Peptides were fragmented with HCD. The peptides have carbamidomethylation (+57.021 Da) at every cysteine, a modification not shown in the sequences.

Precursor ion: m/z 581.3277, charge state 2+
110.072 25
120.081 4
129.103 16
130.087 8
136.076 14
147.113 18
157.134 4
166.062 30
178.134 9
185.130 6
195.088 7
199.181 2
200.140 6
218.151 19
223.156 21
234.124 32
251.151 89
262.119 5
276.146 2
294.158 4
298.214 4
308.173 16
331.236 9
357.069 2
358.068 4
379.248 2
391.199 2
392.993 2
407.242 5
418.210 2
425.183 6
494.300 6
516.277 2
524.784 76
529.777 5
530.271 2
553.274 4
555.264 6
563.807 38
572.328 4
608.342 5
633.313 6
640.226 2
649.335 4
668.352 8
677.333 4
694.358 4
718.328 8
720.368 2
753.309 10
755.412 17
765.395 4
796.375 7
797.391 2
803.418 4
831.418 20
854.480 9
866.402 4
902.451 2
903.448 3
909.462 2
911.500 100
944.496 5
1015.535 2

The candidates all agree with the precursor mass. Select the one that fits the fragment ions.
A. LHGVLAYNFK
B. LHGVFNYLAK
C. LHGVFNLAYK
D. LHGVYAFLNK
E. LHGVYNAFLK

It's B: LHGVFNYLAK.

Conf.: 0.99
Annotated peaks:
* 147.113 = y1
* 218.151 = y2
* 331.236 = y3
* 494.300 = y4
* 608.342 = y5
* 755.412 = y6
* 854.480 = y7
* 911.500 = y8
* 524.784 = y9²⁺
* 251.151 = b2
* 308.173 = b3
* 407.242 = b4
* 668.352 = b6
* 831.418 = b7
* 944.496 = b8
* 1015.535 = b9
* 129.103 = y1-H2O
* 130.087 = y1-NH3
* 200.140 = y2-H2O
* 223.156 = a2
* 379.248 = a4
* 803.418 = a7
* 157.134 = int. LA-CO
* 185.130 = int. LA
* 195.088 = int. HG
* 234.124 = int. FN-CO
* 262.119 = int. FN
* 294.158 = int. HGV
* 391.199 = int. NYL
* 418.210 = int. GVFN
* 425.183 = int. FNY
* 110.072 = immonium H
* 120.081 = immonium F
* 136.076 = immonium Y